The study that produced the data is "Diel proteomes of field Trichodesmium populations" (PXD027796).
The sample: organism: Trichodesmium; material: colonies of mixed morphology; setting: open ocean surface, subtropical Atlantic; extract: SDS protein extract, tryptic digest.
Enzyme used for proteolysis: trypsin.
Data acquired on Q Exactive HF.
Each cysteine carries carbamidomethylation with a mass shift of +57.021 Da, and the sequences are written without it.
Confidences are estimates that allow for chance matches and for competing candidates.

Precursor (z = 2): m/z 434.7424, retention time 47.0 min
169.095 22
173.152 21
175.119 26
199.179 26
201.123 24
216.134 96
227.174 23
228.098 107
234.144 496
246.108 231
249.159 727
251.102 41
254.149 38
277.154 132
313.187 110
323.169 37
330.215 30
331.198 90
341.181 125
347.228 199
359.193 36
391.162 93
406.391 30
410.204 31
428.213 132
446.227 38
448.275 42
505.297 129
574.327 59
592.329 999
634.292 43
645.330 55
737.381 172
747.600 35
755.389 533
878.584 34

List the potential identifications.
  IYSGTLSK, near certain

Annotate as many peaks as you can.
201.123 = int LS, 216.134 = y2-H2O, 228.098 = int SGT-H2O, 234.144 = y2, 246.108 = int SGT, 249.159 = a2, 251.102 = int YS, 277.154 = b2, 347.228 = y3, 359.193 = int SGTL, 448.275 = y4, 505.297 = y5, 592.329 = y6, 737.381 = y7-H2O, 755.389 = y7

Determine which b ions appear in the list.
b2.

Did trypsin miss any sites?
No missed cleavages.